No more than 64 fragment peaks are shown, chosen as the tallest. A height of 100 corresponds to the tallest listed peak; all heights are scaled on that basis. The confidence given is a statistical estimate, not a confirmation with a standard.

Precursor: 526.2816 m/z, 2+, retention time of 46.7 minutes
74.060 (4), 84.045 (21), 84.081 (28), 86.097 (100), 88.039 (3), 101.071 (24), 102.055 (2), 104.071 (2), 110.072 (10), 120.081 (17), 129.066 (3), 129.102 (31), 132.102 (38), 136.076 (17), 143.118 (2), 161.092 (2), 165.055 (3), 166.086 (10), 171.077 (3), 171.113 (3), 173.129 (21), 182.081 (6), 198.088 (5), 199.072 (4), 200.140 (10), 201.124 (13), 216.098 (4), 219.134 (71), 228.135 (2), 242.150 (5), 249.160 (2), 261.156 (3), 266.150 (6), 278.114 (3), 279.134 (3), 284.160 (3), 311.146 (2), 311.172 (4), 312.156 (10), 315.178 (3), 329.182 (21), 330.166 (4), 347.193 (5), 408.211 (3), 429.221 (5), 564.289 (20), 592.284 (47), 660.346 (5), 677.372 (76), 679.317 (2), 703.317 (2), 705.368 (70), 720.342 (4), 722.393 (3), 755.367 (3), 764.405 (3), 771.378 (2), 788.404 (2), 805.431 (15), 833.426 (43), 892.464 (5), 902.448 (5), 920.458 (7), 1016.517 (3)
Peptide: SARNYIQSL [0.99]
Molecular formula: C45H74N14O15; Monoisotopic mass: 1050.5458 Da; Precursor error: +2.7 ppm; Matched intensity: 73%; Cleavages seen: 6 of 8; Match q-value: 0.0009; Taxon: Homo sapiens; Order not shown by the fragments: S1-R3
Fragment annotation: 132.102 [y1], 219.134 [y2], 347.193 [y3], 315.178 [b3], 429.221 [b4], 592.284 [b5], 705.368 [b6], 833.426 [b7], 920.458 [b8], 201.124 [y2-H2O], 329.182 [y3-H2O], 330.166 [y3-NH3], 408.211 [b7-H2O(2+)], 902.448 [b8-H2O], 564.289 [a5], 677.372 [a6], 805.431 [a7], 892.464 [a8], 198.088 [int. QS-H2O], 216.098 [int. QS], 242.150 [int. IQ], 278.114 [int. NY], 84.045 [Q-NH3 immonium], 86.097 [L/I immonium], 101.071 [Q immonium], 136.076 [Y immonium]

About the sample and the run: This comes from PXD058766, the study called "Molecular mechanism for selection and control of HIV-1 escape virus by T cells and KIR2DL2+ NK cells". The study's record names Homo sapiens and Human immunodeficiency virus 1. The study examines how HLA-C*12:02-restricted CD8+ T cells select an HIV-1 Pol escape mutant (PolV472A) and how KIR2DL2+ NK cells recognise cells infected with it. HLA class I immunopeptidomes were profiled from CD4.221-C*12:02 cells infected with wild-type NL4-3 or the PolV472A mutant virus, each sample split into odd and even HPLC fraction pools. Sample details: strain: CD4.221-C*12:02; material: B lymphoblastoid cells; treatment: HIV-1 NL4-3 PolV472A infection; genotype: virus Pol V472A mutant; time: 3 days post infection; extract: HLA class I peptides (W6/32 immunoprecipitation); fraction: even fraction pool. The analysis was done without digesting the sample with a protease. Acquisition instrument: Q Exactive HF.